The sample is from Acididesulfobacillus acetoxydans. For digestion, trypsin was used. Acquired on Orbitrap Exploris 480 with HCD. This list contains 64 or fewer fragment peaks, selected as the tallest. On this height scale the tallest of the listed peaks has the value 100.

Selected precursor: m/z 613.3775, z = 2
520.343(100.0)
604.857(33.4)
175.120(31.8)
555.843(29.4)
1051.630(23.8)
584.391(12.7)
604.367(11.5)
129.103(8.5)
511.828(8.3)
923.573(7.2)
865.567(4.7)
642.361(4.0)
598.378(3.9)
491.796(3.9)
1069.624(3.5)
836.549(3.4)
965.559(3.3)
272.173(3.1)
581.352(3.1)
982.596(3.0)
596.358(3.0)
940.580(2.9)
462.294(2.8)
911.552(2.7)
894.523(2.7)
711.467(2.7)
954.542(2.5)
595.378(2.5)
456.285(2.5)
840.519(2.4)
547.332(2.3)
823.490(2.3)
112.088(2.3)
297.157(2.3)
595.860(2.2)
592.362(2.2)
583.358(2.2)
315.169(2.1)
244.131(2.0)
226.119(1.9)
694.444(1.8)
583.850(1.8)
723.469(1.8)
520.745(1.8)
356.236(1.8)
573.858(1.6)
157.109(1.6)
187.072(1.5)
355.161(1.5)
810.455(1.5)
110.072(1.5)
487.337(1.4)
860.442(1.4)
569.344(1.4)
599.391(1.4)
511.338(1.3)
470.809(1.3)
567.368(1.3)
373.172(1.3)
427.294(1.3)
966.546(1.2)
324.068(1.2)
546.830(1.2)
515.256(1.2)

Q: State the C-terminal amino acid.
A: R (arginine).

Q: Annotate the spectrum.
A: 175.120 (y1 +R), 487.337 (y4 +ALK), 584.391 (y5 +P), 427.294 (y7++ +LR), 470.809 (y8++ +S), 520.343 (y9++ +V), 187.072 (b2 +AD), 373.172 (b4 +VS), 642.361 (b6 +LR), 810.455 (b8 +PA), 1051.630 (b10 +LK), 157.109 (y1-H2O), 567.368 (y5-NH3), 723.469 (y6-NH3), 836.549 (y7-NH3), 923.573 (y8-NH3), 462.294 (y8-NH3++), 511.338 (y9-H2O++), 511.828 (y9-NH3++), 569.344 (y10-NH3++), 355.161 (b4-H2O), 604.367 (parent-H2O++), 604.857 (parent-NH3++), 112.088 (imm(R-NH3))

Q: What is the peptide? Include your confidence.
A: ADVSLRPALKR
Reliability: confident, 99%

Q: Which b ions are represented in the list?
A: b2, b4, b6, b8 and b10.

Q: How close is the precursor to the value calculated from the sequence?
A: A theoretical m/z of 613.3724 puts the error at +8.3 ppm.

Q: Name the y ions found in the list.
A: y1, y4, y5, y7, y8 and y9.